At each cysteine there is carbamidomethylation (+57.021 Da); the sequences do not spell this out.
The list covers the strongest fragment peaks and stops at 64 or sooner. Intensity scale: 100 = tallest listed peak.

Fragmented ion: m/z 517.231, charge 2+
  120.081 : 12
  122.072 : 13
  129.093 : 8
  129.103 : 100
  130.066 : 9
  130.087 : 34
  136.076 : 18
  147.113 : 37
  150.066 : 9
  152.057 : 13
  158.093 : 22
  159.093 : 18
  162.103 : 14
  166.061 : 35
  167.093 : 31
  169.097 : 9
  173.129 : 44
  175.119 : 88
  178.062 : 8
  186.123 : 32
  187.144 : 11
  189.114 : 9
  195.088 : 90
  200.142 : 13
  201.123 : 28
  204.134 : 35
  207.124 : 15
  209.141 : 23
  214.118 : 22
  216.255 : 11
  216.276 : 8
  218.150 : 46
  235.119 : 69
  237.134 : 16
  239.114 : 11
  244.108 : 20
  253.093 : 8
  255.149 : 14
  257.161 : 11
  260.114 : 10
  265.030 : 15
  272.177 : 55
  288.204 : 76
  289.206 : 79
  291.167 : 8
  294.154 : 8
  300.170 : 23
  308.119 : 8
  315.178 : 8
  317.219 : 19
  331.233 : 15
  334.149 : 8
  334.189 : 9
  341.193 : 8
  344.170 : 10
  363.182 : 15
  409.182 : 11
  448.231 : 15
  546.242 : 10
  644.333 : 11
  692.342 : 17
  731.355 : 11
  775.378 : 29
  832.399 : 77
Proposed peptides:
* HGM[+15.9949]SLEGMR (0.99)
PTMs: oxidation on M3 | Chemical formula: C40H68N14O14S2 | Theoretical neutral mass: 1032.4481 Da | Explained intensity: 24% | Backbone bonds with an ion: 4 of 8 | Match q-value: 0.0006 | Protein: Glutamate dehydrogenase (gdhA, B4F018) | Position in protein: 226-234 | Precursor neutral mass: 1032.447 Da
Peak annotations: y1-NH3 158.093 | a2 167.093 | y1 175.119 | b2 195.088 | y5-H2O 2+ 294.154 | y3 363.182 | y6 692.342 | y7-CH4SO 775.378 | y8-CH4SO 832.399

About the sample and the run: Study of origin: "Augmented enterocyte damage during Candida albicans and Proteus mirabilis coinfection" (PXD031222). Organisms in this study: Candida albicans and Proteus mirabilis HI4320. Digestion was done with trypsin. Note that the instrument was Q Exactive HF.